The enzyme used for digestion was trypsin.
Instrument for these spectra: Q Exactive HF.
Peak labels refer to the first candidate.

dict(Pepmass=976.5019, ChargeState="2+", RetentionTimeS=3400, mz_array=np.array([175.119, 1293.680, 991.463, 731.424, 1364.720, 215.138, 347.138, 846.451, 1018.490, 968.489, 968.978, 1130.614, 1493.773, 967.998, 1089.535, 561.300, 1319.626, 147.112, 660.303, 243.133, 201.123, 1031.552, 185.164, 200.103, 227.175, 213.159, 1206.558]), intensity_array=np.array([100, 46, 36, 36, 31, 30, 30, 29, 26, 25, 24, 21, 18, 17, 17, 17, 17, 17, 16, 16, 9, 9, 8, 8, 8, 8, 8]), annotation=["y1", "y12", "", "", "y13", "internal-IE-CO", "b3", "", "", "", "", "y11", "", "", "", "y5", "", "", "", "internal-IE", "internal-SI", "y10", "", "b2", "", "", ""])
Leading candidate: AQM[Oxidation]IQAYVNTAALGSIER
Confidence: 0.90
Theoretical neutral mass: 1950.9833 Da; Explained intensity: 50%; Backbone bonds with an ion: 8 of 17; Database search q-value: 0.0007